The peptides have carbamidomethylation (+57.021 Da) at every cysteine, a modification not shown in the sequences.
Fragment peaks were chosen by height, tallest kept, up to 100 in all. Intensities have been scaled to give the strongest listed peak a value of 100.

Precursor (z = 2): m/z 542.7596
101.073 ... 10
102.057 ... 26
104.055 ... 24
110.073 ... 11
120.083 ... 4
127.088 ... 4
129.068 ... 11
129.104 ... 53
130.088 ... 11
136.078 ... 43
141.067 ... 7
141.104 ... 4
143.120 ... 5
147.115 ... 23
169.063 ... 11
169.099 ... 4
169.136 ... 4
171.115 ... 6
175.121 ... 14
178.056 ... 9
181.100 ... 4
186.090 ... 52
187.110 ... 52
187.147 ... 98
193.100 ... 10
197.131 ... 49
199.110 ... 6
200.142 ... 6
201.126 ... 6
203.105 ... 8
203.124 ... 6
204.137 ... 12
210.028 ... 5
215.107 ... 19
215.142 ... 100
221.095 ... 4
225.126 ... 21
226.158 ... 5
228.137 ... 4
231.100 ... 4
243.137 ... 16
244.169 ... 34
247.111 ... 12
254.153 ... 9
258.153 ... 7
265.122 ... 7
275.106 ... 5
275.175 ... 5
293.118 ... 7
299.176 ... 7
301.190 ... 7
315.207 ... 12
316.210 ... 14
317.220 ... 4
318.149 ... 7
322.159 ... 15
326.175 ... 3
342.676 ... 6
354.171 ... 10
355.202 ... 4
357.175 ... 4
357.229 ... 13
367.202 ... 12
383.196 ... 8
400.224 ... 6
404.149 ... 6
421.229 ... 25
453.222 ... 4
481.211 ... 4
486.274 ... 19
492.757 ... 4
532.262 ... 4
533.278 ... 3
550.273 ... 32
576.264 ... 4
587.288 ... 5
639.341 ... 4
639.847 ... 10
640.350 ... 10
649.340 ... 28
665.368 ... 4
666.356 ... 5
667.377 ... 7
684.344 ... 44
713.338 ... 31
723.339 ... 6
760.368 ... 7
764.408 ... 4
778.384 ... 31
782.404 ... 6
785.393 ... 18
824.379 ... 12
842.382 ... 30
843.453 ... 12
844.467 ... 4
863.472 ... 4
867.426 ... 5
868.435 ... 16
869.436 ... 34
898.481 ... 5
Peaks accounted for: a1 102.06; Imm-M 104.06; Imm-Y 136.08; y1 175.12; a2 215.14; b2-H2O 225.13; b2 243.14; y2 322.16; b3-H2O 354.17; y5(2+) 357.18; y3-CH4SO 357.23; y3 421.23; y4-CH4SO 486.27; y4-H2O 532.26; y4 550.27; y5-CH4SO 649.34; y5 713.34; y6-CH4SO 778.38; y6-H2O 824.38; y6 842.38
Top candidate: EIEYEVM[Oxidation]R [99%]
Mods: oxidation on M7 | Chemical formula: C46H73N11O17S | Calculated mass: 1083.4907 Da | Precursor error: +12.9 ppm | Matched intensity: 35% | Cleavages seen: 6 of 7 | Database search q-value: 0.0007 | Neutral mass: 1083.505 Da | Residues whose order the peaks leave open: E1-I2

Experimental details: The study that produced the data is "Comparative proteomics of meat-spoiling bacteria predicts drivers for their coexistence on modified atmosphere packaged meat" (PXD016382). For digestion, trypsin was used. Acquired on Q Exactive HF-X with HCD.